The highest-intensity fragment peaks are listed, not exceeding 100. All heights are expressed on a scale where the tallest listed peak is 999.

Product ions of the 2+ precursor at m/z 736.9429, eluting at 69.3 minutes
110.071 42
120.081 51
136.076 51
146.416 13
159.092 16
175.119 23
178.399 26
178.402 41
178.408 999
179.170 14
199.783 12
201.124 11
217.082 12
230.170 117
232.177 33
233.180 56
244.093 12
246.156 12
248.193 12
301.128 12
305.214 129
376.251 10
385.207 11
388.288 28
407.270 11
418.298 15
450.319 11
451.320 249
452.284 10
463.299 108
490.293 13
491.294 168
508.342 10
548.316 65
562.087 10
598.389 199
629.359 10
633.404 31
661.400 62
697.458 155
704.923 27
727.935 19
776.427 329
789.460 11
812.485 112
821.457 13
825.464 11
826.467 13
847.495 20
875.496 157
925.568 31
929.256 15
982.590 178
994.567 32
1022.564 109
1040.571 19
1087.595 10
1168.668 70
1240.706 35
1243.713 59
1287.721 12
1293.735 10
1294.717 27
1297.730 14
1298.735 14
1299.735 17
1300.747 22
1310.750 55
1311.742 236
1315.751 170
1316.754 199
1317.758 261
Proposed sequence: [+304.2071]-WGLDVFK[+304.2071] (confidence 0.99)
Modifications: a TMTpro tag on the N-terminus and a TMTpro tag on K7
Bond coverage: 6 of 6
Protein: 3',5'-cyclic-AMP phosphodiesterase 4C (PDE4C, Q08493)
Taxon: Homo sapiens
Observed mass: 1471.871 Da
Order not shown by the fragments: none
Peak labels: 120.081 is imm(F), 159.092 is imm(W), 305.214 is cleaved tag, 385.207 is internal GLDV, 451.320 is y1, 463.299 is a1, 491.294 is b1, 548.316 is b2, 598.389 is y2, 633.404 is a3, 661.400 is b3, 697.458 is y3, 727.935 is precursor-H2O²⁺, 776.427 is b4, 812.485 is y4, 847.495 is a5, 875.496 is b5, 925.568 is y5, 982.590 is y6, 994.567 is a6, 1022.564 is b6

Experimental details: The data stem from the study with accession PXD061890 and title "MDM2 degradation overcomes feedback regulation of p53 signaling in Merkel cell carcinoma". The sample was prepared from Homo sapiens. Digestion protease: trypsin. Run on Orbitrap Fusion Lumos, fragmented with HCD.